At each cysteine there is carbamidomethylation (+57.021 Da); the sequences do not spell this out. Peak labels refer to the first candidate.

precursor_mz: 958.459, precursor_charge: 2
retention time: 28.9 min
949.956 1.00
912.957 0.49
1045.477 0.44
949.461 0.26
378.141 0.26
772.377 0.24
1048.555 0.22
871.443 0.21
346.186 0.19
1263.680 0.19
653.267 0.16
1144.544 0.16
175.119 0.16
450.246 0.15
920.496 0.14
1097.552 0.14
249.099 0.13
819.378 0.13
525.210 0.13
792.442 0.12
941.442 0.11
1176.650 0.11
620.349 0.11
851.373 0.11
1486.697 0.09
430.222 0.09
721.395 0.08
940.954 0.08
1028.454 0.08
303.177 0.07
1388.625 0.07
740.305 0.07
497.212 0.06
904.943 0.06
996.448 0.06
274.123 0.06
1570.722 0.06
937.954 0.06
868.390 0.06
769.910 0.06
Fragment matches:
175.119 → y1
346.186 → y3
819.378 → y7
1045.477 → y9
1144.544 → y10
1486.697 → y13
274.123 → b2
430.222 → b3
772.377 → b6
871.443 → b7
1097.552 → b9
1570.722 → b13
1028.454 → y9-17
949.461 → parent-18^2
949.956 → parent-17^2
Peptide: ICRVNEVPEALCENGR, probability 0.90
Modified residues: only the fixed ones; Elemental formula: C77H130N26O27S2; Calculated monoisotopic mass: 1914.9040 Da; Residues whose order the peaks leave open: I1-C2, V4-E6, P8-E9, A10-E13, N14-G15

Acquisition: Conditions of this sample: run type: standard. MS2 fragmentation method: HCD. The peptides are synthetic standards.